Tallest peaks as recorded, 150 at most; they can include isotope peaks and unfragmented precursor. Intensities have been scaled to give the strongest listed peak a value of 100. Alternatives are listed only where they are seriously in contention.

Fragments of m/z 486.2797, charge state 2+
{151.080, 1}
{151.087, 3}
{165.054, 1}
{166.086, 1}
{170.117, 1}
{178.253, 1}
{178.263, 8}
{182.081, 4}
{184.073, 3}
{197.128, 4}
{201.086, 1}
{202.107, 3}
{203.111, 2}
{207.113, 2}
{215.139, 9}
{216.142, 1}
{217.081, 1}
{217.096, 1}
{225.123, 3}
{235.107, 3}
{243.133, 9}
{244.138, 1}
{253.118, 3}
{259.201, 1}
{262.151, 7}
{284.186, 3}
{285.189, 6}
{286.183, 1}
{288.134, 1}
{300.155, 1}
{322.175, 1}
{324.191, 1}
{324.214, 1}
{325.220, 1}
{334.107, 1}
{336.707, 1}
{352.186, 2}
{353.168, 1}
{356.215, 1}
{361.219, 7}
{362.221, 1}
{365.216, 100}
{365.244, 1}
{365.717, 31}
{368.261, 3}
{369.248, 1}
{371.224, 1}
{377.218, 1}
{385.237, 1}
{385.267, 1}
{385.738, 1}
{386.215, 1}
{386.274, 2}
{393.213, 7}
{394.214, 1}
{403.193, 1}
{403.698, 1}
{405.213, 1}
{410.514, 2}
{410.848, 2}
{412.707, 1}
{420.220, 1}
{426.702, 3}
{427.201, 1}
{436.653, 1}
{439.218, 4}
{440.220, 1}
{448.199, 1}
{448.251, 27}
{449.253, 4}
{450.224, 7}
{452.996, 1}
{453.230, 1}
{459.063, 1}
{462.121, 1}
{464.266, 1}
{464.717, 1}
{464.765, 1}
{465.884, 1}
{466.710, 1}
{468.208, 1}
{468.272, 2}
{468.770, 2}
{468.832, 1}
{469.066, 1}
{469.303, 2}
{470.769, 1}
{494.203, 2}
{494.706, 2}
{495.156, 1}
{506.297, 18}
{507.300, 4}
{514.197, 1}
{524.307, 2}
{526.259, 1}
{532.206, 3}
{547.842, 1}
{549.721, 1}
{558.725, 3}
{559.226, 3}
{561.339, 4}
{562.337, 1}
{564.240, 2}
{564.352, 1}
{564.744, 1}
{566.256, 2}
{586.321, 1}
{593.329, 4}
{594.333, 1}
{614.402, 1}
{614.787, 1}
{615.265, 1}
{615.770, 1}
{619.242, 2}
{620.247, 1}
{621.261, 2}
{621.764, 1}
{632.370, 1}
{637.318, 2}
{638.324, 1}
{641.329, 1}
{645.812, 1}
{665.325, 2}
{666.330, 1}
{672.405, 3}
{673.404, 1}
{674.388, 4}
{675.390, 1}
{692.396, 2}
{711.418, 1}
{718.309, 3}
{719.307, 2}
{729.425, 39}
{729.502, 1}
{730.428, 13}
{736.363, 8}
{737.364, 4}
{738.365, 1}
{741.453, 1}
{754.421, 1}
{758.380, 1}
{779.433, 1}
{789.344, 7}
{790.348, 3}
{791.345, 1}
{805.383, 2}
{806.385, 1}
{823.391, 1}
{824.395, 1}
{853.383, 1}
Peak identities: 365.22 y7^2, 729.43 y7, 365.72 y7^2+i, 448.25 y4, 506.30 b5-H2O, 730.43 y7+i, 215.14 a2, 243.13 b2, 262.15 y2, 393.21 b4-H2O, 361.22 y3, 593.33 b6-H2O, 449.25 y4+i, 561.34 y5, 507.30 b5-H2O+i, 225.12 b2-H2O, 524.31 b5, 692.40 b7-H2O, 562.34 y5+i, 394.21 b4-H2O+i, 632.37 y6, 322.18 b3-H2O, 216.14 a2+i, 594.33 b6-H2O+i, 362.22 y3+i, 779.43 b8-H2O, 244.14 y2-H2O, 711.42 y7-H2O
Peptide: EIPALSVSR, probability 0.99
Mods: none; Elemental formula: C42H74N12O14; Calculated mass: 970.5447 Da; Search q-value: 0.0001; Protein match: 26S proteasome regulatory subunit 6B (PSMC4, P43686); Taxon: Homo sapiens

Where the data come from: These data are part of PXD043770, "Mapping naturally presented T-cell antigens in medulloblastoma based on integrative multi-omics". The biological source of the sample is Homo sapiens. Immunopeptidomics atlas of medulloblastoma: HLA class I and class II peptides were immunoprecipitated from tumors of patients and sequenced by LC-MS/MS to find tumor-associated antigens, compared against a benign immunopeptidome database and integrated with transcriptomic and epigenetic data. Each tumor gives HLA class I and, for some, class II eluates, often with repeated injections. Sample details: material: brain tumor tissue; clinical group: medulloblastoma; extract: HLA class I immunoprecipitation (W6/32). Measurement was carried out with no protease digestion. Fragment spectra were generated by CID and measured on Orbitrap Fusion Lumos.